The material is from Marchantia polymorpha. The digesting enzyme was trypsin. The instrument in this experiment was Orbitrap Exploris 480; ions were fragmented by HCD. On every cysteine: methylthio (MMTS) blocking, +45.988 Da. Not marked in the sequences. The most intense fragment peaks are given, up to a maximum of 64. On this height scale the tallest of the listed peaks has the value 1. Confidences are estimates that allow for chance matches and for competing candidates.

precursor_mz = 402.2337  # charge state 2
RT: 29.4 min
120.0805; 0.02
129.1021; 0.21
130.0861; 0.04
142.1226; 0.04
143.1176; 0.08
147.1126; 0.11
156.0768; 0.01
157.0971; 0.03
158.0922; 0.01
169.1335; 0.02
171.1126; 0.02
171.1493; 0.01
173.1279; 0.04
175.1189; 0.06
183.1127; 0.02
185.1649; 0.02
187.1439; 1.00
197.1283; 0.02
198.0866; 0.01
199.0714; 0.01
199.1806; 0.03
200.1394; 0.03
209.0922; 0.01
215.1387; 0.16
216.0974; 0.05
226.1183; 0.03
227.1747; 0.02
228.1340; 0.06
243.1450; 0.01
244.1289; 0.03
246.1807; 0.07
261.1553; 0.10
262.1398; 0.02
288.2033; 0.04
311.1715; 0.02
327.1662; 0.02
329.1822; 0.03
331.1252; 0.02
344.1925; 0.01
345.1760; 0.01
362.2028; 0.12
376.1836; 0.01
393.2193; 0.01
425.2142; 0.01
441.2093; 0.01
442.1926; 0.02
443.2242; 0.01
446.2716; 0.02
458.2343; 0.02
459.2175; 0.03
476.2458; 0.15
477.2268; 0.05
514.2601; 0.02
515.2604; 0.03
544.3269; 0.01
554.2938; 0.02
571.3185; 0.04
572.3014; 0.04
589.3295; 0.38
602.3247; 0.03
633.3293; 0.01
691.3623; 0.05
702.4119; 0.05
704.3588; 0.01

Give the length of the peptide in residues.
Residue count: 7.

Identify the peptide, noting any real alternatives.
TLLNTNK
Conf.: 99%

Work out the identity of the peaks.
- 147.1126: y1
- 261.1553: y2
- 362.2028: y3
- 476.2458: y4
- 589.3295: y5
- 702.4119: y6
- 215.1387: b2
- 129.1021: y1-H2O
- 130.0861: y1-NH3
- 243.1450: y2-H2O
- 244.1289: y2-NH3
- 344.1925: y3-H2O
- 345.1760: y3-NH3
- 458.2343: y4-H2O
- 459.2175: y4-NH3
- 571.3185: y5-H2O
- 572.3014: y5-NH3
- 197.1283: b2-H2O
- 187.1439: a2
- 198.0866: int(NT-H2O)
- 199.1806: int(LL-CO)
- 200.1394: int(LN-CO)
- 216.0974: int(NT)
- 227.1747: int(LL)
- 228.1340: int(LN)
- 311.1715: int(LNT-H2O)
- 329.1822: int(LNT)
- 443.2242: int(LNTN)